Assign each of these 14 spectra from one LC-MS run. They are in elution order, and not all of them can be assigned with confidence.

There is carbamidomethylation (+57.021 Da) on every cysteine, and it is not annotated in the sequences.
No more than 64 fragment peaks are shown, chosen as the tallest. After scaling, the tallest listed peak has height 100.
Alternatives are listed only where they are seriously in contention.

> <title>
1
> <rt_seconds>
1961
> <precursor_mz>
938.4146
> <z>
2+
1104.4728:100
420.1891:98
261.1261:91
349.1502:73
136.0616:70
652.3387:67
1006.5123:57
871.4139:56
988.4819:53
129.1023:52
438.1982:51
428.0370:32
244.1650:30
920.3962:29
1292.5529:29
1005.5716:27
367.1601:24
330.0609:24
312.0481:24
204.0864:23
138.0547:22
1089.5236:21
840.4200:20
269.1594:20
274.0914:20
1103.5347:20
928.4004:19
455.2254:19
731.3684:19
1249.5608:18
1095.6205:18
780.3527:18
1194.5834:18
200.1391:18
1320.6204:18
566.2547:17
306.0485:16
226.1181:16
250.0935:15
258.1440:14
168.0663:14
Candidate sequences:
- QPASAQSTPS[Phospho]TSPHSSPK picked at isotope +1 | about even, 55%
- QPASAQSTPSTS[Phospho]PHSSPK picked at isotope +1 | less likely, 30%
- something unlisted | less likely, 15%
The peaks do not settle the modification site.
Protein: Putative monooxygenase p33MONOX (KIAA1191, A0A1D5QAK4); Position in protein: 168-185; Observed mass: 1874.815 Da (M+1 peak)
Fragment ions (first sequence):
- 129.1023: y1-H2O
- 226.1181: b2
- 244.1650: y2
- 269.1594: a3
- 367.1601: b4-NH3
- 438.1982: b5-NH3
- 455.2254: b5
- 566.2547: b6-NH3
- 652.3387: y6
- 840.4200: y8
- 1104.4728: y10
- 1194.5834: y12-H3PO4
- 1292.5529: y12

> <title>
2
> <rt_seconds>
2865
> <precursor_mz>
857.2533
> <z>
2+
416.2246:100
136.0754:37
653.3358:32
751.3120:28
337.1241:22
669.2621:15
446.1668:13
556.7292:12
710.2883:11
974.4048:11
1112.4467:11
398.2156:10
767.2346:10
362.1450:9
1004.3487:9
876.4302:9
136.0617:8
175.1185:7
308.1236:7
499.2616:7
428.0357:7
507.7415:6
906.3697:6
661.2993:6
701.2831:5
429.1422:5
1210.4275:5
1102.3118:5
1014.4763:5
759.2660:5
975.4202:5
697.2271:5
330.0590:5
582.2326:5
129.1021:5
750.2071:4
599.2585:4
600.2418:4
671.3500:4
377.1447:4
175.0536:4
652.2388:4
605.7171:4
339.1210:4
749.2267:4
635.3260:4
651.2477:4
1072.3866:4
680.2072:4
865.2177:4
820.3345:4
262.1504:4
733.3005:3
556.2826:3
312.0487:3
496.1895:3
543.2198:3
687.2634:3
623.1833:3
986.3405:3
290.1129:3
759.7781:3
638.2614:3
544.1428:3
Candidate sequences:
- SGYS[Phospho]S[Phospho]PGS[Phospho]PGT[Phospho]PGSR | highly likely, 90%
Error: -0.1 ppm; Observed mass: 1712.492 Da
Fragment ions:
- 136.0754: imm. Y
- 175.1185: y1
- 262.1504: y2
- 290.1129: b3-H2O
- 308.1236: b3
- 377.1447: b4-H3PO4
- 398.2156: y4-H2O
- 416.2246: y4
- 499.2616: y5-H3PO4
- 544.1428: b5-H3PO4
- 556.2826: y6-H3PO4
- 653.3358: y7-H3PO4
- 733.3005: y7-H2O
- 751.3120: y7
- 820.3345: y8-H3PO4
- 865.2177: b8-H3PO4
- 974.4048: y10-H3PO4
- 1072.3866: y10

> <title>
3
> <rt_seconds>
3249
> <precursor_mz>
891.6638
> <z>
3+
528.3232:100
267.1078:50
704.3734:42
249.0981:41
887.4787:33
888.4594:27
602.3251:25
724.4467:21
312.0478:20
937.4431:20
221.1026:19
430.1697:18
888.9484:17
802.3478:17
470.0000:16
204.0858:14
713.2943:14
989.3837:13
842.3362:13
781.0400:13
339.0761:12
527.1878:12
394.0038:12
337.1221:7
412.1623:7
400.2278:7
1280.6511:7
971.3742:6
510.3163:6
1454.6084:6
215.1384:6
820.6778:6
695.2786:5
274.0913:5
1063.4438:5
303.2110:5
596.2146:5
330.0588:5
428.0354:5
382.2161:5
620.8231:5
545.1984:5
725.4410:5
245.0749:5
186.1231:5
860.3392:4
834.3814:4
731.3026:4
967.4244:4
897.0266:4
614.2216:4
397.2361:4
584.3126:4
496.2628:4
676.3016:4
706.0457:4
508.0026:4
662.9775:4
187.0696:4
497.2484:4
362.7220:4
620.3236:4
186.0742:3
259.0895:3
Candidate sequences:
- EHYDSVEESS[Phospho]ES[Phospho]ENS[Phospho]PVPQRK | about even, 40%
- EHYDSVEES[Phospho]SES[Phospho]ENS[Phospho]PVPQRK | less likely, 30%
- EHYDSVEES[Phospho]S[Phospho]ESENS[Phospho]PVPQRK | less likely, 25%
The peaks do not settle the modification site.
Observed mass: 2671.970 Da
Fragment ions (first sequence):
- 249.0981: b2-H2O
- 259.0895: internal-EE
- 267.1078: b2
- 303.2110: y2
- 362.7220: y6^2
- 382.2161: internal-PQR
- 397.2361: y7-H3PO4^2
- 412.1623: b3-H2O
- 430.1697: b3
- 510.3163: y4-H2O
- 527.1878: b4-H2O
- 528.3232: y4
- 545.1984: b4
- 614.2216: b5-H2O
- 713.2943: b6-H2O
- 724.4467: y6
- 731.3026: b6
- 842.3362: b7-H2O
- 860.3392: b7
- 971.3742: b8-H2O
- 989.3837: b8

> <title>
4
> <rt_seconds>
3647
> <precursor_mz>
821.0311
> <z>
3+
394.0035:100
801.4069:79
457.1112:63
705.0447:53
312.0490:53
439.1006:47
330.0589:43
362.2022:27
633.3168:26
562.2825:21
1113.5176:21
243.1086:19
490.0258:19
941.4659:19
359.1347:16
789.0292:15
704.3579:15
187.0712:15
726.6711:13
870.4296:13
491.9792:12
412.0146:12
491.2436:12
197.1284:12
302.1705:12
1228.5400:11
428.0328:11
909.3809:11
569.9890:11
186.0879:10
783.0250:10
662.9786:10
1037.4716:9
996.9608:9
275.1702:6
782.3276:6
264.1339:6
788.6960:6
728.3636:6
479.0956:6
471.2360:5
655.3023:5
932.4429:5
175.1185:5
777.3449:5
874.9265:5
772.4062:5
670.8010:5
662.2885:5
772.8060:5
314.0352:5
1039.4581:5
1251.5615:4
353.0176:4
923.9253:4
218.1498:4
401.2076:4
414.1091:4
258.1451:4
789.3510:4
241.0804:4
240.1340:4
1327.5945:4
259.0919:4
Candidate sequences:
- ANGQENGHVKVN[Deamidated]GDAS[Phospho]PAAAESGAK picked at isotope +1 | highly likely, 90%
Protein: Myristoylated alanine-rich C-kinase substrate (MARCKS, A0A1D5Q102); Position in protein: 31-55; Observed mass: 2460.071 Da (M+1 peak)
Fragment ions:
- 186.0879: b2
- 218.1498: y2
- 240.1340: internal-PAA
- 243.1086: b3
- 258.1451: y3-NH3
- 275.1702: y3
- 362.2022: y4
- 401.2076: y9^2
- 471.2360: y11-H3PO4^2
- 491.2436: y5
- 562.2825: y6
- 633.3168: y7
- 704.3579: y8
- 728.3636: y16-H3PO4^2
- 777.3449: y16^2
- 801.4069: y9
- 870.4296: y10-H3PO4
- 874.9265: y19-H3PO4^2
- 923.9253: y19^2
- 941.4659: y11-H3PO4
- 1039.4581: y11
- 1113.5176: y13-H3PO4
- 1228.5400: y14-H3PO4
- 1327.5945: y15-H3PO4

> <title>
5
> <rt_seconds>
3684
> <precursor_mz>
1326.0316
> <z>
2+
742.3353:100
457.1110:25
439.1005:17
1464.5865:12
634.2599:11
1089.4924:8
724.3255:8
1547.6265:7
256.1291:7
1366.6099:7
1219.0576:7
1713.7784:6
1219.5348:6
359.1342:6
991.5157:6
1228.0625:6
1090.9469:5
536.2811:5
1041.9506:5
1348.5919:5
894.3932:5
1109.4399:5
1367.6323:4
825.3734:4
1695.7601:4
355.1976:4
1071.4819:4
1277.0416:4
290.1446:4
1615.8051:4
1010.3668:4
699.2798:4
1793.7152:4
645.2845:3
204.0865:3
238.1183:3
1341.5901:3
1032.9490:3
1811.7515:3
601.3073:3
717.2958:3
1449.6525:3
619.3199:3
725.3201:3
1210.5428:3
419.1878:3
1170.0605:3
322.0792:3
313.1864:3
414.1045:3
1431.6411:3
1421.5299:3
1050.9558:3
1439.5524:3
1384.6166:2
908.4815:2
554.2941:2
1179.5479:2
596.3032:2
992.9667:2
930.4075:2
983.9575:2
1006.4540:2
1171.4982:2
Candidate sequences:
- ATTVPGS[Phospho]PSKT[Phospho]PEEVST[Phospho]PPEEDR | about even, 45%
- ATT[Phospho]VPGSPSKT[Phospho]PEEVST[Phospho]PPEEDR | less likely, 35%
- AT[Phospho]TVPGSPSKT[Phospho]PEEVST[Phospho]PPEEDR | less likely, 15%
The peaks do not settle the modification site.
Observed mass: 2650.049 Da
Fragment ions (first sequence):
- 256.1291: b3-H2O
- 290.1446: y2
- 313.1864: internal-PSK
- 322.0792: internal-PGS[Phospho]
- 355.1976: b4-H2O
- 419.1878: y3
- 596.3032: b7-H3PO4
- 634.2599: b12-NH3^2
- 645.2845: y5
- 724.3255: y6-H2O
- 742.3353: y6
- 825.3734: y7-H3PO4
- 908.4815: b10-H3PO4
- 930.4075: y16-H3PO4^2
- 1006.4540: b10
- 1010.3668: y8
- 1089.4924: b11-H3PO4
- 1090.9469: y19-H3PO4^2
- 1109.4399: y9
- 1277.0416: parent-H3PO4^2
- 1366.6099: y12-H3PO4
- 1464.5865: y12
- 1547.6265: y13-H3PO4
- 1811.7515: b17-H3PO4

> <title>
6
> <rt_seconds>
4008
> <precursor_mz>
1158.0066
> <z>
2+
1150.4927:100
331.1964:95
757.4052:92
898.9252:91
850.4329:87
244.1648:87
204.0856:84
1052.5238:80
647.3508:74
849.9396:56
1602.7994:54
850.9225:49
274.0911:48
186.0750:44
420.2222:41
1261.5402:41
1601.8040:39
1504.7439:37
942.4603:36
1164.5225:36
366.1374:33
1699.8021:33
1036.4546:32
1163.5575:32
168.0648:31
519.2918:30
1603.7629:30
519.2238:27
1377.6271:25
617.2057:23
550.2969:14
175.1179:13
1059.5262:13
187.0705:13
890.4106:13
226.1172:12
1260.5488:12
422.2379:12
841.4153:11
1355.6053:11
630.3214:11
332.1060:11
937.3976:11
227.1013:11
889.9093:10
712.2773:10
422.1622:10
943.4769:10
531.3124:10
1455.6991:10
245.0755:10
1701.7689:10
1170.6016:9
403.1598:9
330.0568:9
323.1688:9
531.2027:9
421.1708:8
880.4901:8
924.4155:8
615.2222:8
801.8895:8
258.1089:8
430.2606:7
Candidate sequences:
- GESDEPPPQVQPES[Phospho]PETVSPK picked at isotope +1 | almost certain, 99%
Protein: Rab11 family-interacting protein 5 (RAB11FIP5, F7AFF0); Position in protein: 741-761; Observed mass: 2313.999 Da (M+1 peak)
Fragment ions:
- 187.0705: b2
- 226.1172: internal-PQ
- 227.1013: internal-EP
- 244.1648: y2
- 245.0755: internal-DE
- 323.1688: internal-PPQ
- 331.1964: y3
- 332.1060: internal-ESD
- 420.2222: internal-PPPQ
- 422.2379: internal-PPQV
- 430.2606: y4
- 519.2918: internal-PPPQV
- 531.3124: y5
- 550.2969: internal-PPQVQ
- 615.2222: b6
- 647.3508: internal-PPPQVQ
- 712.2773: b7
- 757.4052: y7
- 849.9396: y16-H3PO4^2
- 889.9093: y16-H2O^2
- 890.4106: y16-NH3^2
- 898.9252: y16^2
- 924.4155: y8
- 937.3976: b9
- 1036.4546: b10
- 1052.5238: y10-H3PO4
- 1150.4927: y10
- 1164.5225: b11
- 1260.5488: y11-H2O
- 1261.5402: y11-NH3
- 1377.6271: y12
- 1504.7439: y14-H3PO4
- 1601.8040: y15-H3PO4
- 1602.7994: y15-H3PO4+i
- 1699.8021: y15

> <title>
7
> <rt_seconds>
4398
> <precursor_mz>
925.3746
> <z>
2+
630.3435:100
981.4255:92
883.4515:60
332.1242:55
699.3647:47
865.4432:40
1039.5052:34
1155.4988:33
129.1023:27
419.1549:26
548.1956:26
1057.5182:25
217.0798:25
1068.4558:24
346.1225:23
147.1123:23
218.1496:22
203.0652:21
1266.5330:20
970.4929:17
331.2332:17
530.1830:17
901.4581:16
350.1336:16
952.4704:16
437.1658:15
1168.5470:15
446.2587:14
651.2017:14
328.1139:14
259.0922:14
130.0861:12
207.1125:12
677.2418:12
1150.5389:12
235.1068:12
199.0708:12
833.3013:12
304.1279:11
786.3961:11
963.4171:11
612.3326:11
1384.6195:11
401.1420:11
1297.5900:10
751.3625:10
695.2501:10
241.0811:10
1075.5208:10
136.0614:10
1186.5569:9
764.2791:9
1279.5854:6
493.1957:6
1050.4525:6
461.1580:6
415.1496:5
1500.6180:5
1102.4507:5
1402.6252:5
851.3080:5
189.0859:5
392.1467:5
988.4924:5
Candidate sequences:
- DSFSQESSPSS[Phospho]PSDLAK picked at isotope +1 | highly likely, 95%
Observed mass: 1848.735 Da (M+1 peak)
Fragment ions:
- 129.1023: y1-H2O
- 130.0861: y1-NH3
- 147.1123: y1
- 189.0859: internal-ES-CO
- 199.0708: internal-ES-H2O
- 203.0652: b2
- 207.1125: internal-SF-CO
- 217.0798: internal-ES
- 218.1496: y2
- 235.1068: internal-SF
- 331.2332: y3
- 332.1242: b3-H2O
- 350.1336: b3
- 419.1549: b4-H2O
- 437.1658: b4
- 446.2587: y4
- 548.1956: b5-NH3
- 612.3326: y6-H2O
- 630.3435: y6
- 651.2017: internal-PSS[Phospho]PSD
- 677.2418: b6-NH3
- 699.3647: y7-H3PO4
- 786.3961: y8-H3PO4
- 851.3080: b8-NH3
- 883.4515: y9-H3PO4
- 963.4171: y9-H2O
- 981.4255: y9
- 1050.4525: y10-H2O
- 1057.5182: y11-H3PO4
- 1068.4558: y10
- 1155.4988: y11
- 1186.5569: y12-H3PO4

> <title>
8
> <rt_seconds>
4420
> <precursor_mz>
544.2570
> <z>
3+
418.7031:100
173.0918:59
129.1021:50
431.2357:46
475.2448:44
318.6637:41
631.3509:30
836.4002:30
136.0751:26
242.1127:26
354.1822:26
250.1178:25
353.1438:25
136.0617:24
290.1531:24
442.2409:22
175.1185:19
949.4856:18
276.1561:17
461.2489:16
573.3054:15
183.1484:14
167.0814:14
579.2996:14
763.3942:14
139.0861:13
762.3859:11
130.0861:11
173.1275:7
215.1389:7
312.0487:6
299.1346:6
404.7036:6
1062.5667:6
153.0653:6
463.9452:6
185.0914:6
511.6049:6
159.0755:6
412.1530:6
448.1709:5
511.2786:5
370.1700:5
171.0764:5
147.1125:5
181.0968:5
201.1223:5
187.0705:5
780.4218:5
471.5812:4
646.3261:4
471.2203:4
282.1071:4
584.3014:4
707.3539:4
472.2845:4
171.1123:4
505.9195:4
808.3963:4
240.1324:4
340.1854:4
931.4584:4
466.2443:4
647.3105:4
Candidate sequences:
- ARVDHGAEIITQS[Phospho]PG | more likely than not, 80%
- ARVDHGAEIIT[Phospho]QSPG | less likely, 15%
The peaks do not settle the modification site.
Observed mass: 1629.749 Da
Fragment ions (first sequence):
- 173.0918: y2
- 215.1389: internal-IT
- 242.1127: y3-H3PO4
- 290.1531: b5^2
- 318.6637: b6^2
- 354.1822: b7^2
- 370.1700: y4-H3PO4
- 418.7031: b8^2
- 442.2409: b4
- 466.2443: b9-H2O^2
- 471.2203: y5-H3PO4
- 475.2448: b9^2
- 573.3054: b11-H2O^2
- 579.2996: b5
- 584.3014: y6-H3PO4
- 707.3539: b7
- 836.4002: b8
- 949.4856: b9
- 1062.5667: b10

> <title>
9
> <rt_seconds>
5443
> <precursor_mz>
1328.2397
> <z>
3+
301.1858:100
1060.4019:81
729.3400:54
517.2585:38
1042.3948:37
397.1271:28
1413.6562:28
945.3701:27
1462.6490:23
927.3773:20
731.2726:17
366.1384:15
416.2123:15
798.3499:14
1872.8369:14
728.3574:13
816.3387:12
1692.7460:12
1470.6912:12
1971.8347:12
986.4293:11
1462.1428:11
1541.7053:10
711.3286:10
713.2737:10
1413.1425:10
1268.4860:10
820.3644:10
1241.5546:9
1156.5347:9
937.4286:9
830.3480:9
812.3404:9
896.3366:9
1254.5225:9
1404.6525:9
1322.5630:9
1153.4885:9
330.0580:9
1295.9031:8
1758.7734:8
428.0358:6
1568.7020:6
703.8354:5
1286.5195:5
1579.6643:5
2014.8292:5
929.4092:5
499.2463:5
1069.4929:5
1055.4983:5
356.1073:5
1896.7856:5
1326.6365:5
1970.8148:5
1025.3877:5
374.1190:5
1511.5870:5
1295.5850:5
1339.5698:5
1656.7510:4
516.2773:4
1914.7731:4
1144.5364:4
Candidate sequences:
- EDEKGGDVDDPENQNS[Phospho]ALVDTDASGGLTKESPDTN[Deamidated]GPK | highly likely, 90%
Error: +5.3 ppm; Observed mass: 3981.697 Da
Fragment ions:
- 301.1858: y3
- 356.1073: b3-H2O
- 374.1190: b3
- 416.2123: y4
- 499.2463: y5-H2O
- 517.2585: y5
- 711.3286: y7-H2O
- 713.2737: b7-H2O
- 729.3400: y7
- 731.2726: b7
- 798.3499: y8-H2O
- 812.3404: b8-H2O
- 830.3480: b8
- 927.3773: b9-H2O
- 937.4286: y19-NH3^2
- 945.3701: b9
- 1042.3948: b10-H2O
- 1055.4983: y10-H2O
- 1060.4019: b10
- 1156.5347: y11-H2O
- 1268.4860: b12-H2O
- 1295.5850: parent-H3PO4^3
- 1322.5630: parent-NH3^3
- 1326.6365: y13-H2O
- 1413.1425: y28-H3PO4^2
- 1413.6562: y28-H3PO4^2+i
- 1462.1428: y28^2
- 1462.6490: y28^2+i
- 1470.6912: y15-H2O
- 1511.5870: b14-NH3
- 1656.7510: y17-H2O
- 1758.7734: y18-NH3
- 1872.8369: y19-H2O

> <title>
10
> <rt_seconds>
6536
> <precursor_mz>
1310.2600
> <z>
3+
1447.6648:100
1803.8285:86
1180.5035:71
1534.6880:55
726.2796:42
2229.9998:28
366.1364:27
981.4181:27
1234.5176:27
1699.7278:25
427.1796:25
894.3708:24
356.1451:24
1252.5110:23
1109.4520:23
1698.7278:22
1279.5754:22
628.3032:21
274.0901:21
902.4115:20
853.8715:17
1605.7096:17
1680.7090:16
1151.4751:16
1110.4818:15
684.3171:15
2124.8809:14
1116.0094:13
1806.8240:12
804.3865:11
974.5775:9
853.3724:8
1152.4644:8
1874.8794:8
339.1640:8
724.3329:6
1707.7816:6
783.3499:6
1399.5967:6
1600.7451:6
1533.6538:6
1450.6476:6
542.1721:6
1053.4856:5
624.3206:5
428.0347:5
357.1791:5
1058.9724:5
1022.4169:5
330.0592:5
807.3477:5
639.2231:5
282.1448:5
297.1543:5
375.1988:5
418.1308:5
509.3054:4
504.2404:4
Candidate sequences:
- KGS[Phospho]PEFPAQETPTTFPEEAPTASPAVAQSSSSEEEAR picked at isotope +1 | almost certain, 99%
Observed mass: 3927.758 Da (M+1 peak)
Fragment ions:
- 297.1543: internal-PAQ
- 356.1451: internal-PEE
- 375.1988: y3
- 427.1796: internal-PEEA
- 504.2404: y4
- 628.3032: b6-H3PO4
- 724.3329: y14^2
- 726.2796: b6
- 807.3477: y7
- 894.3708: b8
- 902.4115: y18^2
- 981.4181: y9
- 1022.4169: b9
- 1053.4856: b10-H3PO4
- 1109.4520: y10
- 1151.4751: b10
- 1180.5035: y11
- 1234.5176: b11-H2O
- 1252.5110: b11
- 1279.5754: y12
- 1447.6648: y14
- 1450.6476: b13
- 1533.6538: b14-H2O
- 1534.6880: y15
- 1600.7451: b15-H3PO4
- 1605.7096: y16
- 1680.7090: b15-H2O
- 1698.7278: b15
- 1699.7278: b15+i
- 1803.8285: y18
- 1874.8794: y19
- 2124.8809: b19
- 2229.9998: y22

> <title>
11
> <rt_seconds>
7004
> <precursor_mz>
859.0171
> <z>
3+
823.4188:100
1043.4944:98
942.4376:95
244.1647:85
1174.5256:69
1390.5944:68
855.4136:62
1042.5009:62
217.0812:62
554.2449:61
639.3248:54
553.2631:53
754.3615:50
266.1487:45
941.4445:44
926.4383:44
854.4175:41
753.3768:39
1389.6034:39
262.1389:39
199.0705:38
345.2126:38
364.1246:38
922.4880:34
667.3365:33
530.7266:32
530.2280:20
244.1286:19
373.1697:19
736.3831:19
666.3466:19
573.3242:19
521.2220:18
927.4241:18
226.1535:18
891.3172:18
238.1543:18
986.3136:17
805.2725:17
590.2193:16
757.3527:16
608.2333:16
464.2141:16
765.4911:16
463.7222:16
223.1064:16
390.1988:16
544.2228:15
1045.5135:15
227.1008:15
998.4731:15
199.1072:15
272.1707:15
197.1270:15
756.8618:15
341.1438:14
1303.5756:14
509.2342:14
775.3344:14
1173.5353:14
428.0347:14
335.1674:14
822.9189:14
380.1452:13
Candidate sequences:
- QSS[Phospho]PDQVS[Phospho]PVSEMTSTSLYQDK picked at isotope +1 | highly likely, 90%
- QS[Phospho]SPDQVS[Phospho]PVSEMTSTSLYQDK picked at isotope +1 | less likely, 5%
The peaks do not settle the modification site.
Observed mass: 2574.029 Da (M+1 peak)
Fragment ions (first sequence):
- 199.0705: b2-NH3
- 244.1286: y2-H2O
- 262.1389: y2
- 341.1438: internal-PDQ
- 364.1246: internal-VS[Phospho]P
- 373.1697: y3-NH3
- 390.1988: y3
- 553.2631: y4
- 666.3466: y5
- 753.3768: y6
- 805.2725: b7-NH3
- 854.4175: y7
- 855.4136: y7+i
- 891.3172: b8-H3PO4
- 941.4445: y8
- 1042.5009: y9
- 1173.5353: y10
- 1174.5256: y21-H3PO4^2
- 1389.6034: y12

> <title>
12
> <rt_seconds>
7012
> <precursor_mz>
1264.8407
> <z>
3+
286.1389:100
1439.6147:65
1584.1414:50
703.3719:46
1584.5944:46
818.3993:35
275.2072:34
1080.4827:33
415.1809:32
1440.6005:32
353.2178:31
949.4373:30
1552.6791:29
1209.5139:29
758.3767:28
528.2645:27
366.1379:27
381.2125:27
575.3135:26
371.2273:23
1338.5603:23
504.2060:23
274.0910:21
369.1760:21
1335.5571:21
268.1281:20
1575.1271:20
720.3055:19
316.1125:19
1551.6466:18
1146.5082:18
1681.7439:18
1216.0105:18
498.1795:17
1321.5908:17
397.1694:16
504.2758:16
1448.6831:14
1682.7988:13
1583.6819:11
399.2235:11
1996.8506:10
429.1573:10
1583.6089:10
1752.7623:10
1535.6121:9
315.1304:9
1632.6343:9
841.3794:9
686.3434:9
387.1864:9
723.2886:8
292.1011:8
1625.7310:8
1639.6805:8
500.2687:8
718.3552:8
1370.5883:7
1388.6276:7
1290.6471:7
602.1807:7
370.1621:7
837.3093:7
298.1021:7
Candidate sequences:
- EGVIEPDTDS[Phospho]PQEM[Oxidation]GDEN[Deamidated]AEITEEMMDQANDKK | more likely than not, 75%
- EGVIEPDTDS[Phospho]PQ[Deamidated]EM[Oxidation]GDENAEITEEMMDQANDKK | less likely, 10%
- something unlisted | less likely, 15%
Observed mass: 3791.500 Da
Fragment ions (first sequence):
- 268.1281: b3-H2O
- 275.2072: y2
- 286.1389: b3
- 298.1021: internal-EN[Deamidated]A-H2O
- 315.1304: internal-DQA
- 316.1125: internal-EN[Deamidated]A
- 371.2273: a4
- 381.2125: b4-H2O
- 399.2235: b4
- 429.1573: internal-PDTD
- 500.2687: a5
- 504.2758: y4
- 528.2645: b5
- 575.3135: y5
- 686.3434: y6-NH3
- 703.3719: y6
- 720.3055: y12^2
- 818.3993: y7
- 841.3794: b8
- 949.4373: y8
- 1080.4827: y9
- 1209.5139: y10
- 1335.5571: y23^2
- 1338.5603: y11
- 1439.6147: y12
- 1535.6121: y27-H3PO4^2
- 1552.6791: y13
- 1584.1414: y28-H3PO4^2
- 1584.5944: y27^2
- 1681.7439: y14
- 1752.7623: y15
- 1996.8506: y17

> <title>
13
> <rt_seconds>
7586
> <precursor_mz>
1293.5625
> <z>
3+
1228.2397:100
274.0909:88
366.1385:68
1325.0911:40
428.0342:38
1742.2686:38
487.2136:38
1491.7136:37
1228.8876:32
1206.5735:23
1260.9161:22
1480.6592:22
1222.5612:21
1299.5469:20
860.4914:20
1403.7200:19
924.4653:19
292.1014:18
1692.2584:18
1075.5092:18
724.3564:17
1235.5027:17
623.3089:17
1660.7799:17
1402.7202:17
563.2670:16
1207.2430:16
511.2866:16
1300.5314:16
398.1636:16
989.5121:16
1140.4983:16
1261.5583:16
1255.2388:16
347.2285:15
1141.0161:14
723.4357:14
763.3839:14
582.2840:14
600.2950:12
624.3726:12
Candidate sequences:
- VAKPDLVHQEAVDKEES[Phospho]YESS[Phospho]GEHESLTM[Oxidation]ESLK picked at isotope +1 | less likely, 20%
- VAKPDLVHQEAVDKEES[Phospho]YES[Phospho]SGEHESLTM[Oxidation]ESLK picked at isotope +1 | less likely, 20%
- VAKPDLVHQEAVDKEESYES[Phospho]S[Phospho]GEHESLTM[Oxidation]ESLK picked at isotope +1 | less likely, 15%
- VAKPDLVHQEAVDKEESY[Phospho]ESS[Phospho]GEHESLTM[Oxidation]ESLK picked at isotope +1 | less likely, 5%
- something unlisted | about even, 40%
The peaks do not settle the modification site.
Observed mass: 3877.666 Da (M+1 peak)
Fragment ions (first sequence):
- 347.2285: y3
- 511.2866: b5
- 623.3089: y5
- 624.3726: b6
- 723.4357: b7
- 724.3564: y6
- 860.4914: b8
- 924.4653: y8
- 989.5121: y9-CH4SO
- 1075.5092: b19-H3PO4^2
- 1402.7202: b13
- 1403.7200: b13+i

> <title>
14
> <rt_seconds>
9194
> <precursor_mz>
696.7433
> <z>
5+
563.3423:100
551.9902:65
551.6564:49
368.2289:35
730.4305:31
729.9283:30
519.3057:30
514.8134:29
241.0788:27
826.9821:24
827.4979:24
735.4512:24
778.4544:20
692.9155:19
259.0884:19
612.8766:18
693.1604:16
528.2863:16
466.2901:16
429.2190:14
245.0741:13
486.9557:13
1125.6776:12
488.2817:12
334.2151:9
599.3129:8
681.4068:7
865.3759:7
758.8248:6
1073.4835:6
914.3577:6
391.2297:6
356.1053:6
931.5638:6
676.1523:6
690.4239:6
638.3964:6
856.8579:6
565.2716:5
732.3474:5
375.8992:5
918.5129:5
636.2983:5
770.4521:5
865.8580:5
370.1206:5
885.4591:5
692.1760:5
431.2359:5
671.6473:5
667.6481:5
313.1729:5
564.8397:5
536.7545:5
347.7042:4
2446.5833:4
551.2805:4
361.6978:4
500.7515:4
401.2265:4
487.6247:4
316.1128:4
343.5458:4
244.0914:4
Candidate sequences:
- S[Phospho]HSDNSTNAFKDASSPVPPPHVPPPVPPLRPR picked at isotope +2 | about even, 40%
- SHSDNSTNAFKDASS[Phospho]PVPPPHVPPPVPPLRPR picked at isotope +2 | less likely, 30%
- SHSDNSTNAFKDAS[Phospho]SPVPPPHVPPPVPPLRPR picked at isotope +2 | less likely, 10%
- SHS[Phospho]DNSTNAFKDASSPVPPPHVPPPVPPLRPR picked at isotope +2 | less likely, 10%
- something unlisted | less likely, 10%
The peaks do not settle the modification site.
Observed mass: 3478.680 Da (M+2 peak)
Fragment ions (first sequence):
- 343.5458: y9^3
- 368.2289: y6^2
- 375.8992: y10^3
- 391.2297: internal-PVPP
- 429.2190: internal-PPPH
- 431.2359: internal-PPHV
- 466.2901: y8^2
- 486.9557: y13^3
- 488.2817: internal-PVPPP
- 514.8134: y9^2
- 519.3057: y14^3
- 528.2863: internal-PPPHV
- 551.6564: y15^3
- 551.9902: y15^3+i
- 563.3423: y10^2
- 612.8766: y11^2
- 638.3964: y5
- 681.4068: y12^2
- 729.9283: y13^2
- 730.4305: y13^2+i
- 735.4512: y6
- 778.4544: y14^2
- 826.9821: y15^2
- 931.5638: y8
- 1125.6776: y10

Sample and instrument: The study's record names Macaca mulatta and Rattus norvegicus. Recorded for this sample: material: dorsolateral prefrontal cortex; time: 15.5 years of age; age group: young; extract: heat-stable fraction, TiO2 phosphopeptide enrichment. Proteins were digested with trypsin. The spectra were recorded on Q Exactive.